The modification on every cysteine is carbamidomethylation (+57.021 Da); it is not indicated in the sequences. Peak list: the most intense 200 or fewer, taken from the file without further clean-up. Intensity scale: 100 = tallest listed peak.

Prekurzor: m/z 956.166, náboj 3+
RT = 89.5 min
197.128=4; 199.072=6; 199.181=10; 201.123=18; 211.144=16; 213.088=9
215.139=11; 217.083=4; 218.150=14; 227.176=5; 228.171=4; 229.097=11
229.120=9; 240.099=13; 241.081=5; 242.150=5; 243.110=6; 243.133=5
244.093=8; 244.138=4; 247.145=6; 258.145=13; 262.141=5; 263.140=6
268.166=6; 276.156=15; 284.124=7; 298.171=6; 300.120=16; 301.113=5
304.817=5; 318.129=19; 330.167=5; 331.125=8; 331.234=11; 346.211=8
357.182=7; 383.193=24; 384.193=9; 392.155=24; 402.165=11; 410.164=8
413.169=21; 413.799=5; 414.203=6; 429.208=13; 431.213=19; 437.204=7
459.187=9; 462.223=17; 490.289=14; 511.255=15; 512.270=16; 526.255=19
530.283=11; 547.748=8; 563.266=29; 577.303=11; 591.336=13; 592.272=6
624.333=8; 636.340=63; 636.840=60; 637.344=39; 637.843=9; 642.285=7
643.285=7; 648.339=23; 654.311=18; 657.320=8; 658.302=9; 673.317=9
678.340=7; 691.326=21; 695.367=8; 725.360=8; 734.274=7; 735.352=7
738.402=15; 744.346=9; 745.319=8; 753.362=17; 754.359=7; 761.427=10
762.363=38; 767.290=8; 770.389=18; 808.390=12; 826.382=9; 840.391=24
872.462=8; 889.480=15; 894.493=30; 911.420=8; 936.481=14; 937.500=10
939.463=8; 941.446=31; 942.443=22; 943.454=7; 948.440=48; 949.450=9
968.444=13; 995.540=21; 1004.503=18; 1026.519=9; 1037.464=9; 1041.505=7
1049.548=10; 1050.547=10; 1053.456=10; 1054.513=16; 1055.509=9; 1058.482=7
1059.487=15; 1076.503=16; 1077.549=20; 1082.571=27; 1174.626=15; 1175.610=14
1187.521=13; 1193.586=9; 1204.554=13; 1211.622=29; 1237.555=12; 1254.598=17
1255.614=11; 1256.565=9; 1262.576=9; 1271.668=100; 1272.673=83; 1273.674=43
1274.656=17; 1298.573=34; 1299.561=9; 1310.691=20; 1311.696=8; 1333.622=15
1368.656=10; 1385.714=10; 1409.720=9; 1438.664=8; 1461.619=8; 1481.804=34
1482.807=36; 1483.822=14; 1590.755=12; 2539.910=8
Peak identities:
218.150  y_2
331.234  y_3
577.303  y_5
648.339  y_6
761.427  y_7
889.480  y_8
1004.503  y_9
1174.626  y_11
1271.668  y_12
636.340  y_12²⁺
1481.804  y_14
201.123  b_2
429.208  b_4
526.255  b_5
770.389  b_7
941.446  b_9
872.462  y_8-NH3
753.362  b_7-NH3
1053.456  b_10-NH3
1368.656  b_13-NH3
268.166  IPG internal
301.113  GNE internal
383.193  PGLD internal
402.165  GNET internal
511.255  PGLDQ internal
624.333  PGLDQL internal
636.840  y_12²⁺ M+1
637.344  y_12²⁺ M+2
637.843  y_12²⁺ M+3
754.359  b_7-NH3 M+1
942.443  b_9 M+1
943.454  b_9 M+2
1272.673  y_12 M+1
1273.674  y_12 M+2
1482.807  y_14 M+1
1483.822  y_14 M+2
ID: SINNPMIGNETTLPIPGLDQLAMDIAK
Estimated probability: 0.99
Other contenders: none in contention
Mods: none
Calculated mass: 2865.4616 Da
Intensity explained: 39%
Cleavages seen: 15 of 26
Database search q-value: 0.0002
Measured neutral mass: 2865.476 Da
Order taken from the database: S1-I2, M6-I7, G8-N9, E10-L13, P14-I15, G17-L18, M23-D24, A26-K27

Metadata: Cleavage enzyme: trypsin. The data were collected using HCD fragmentation.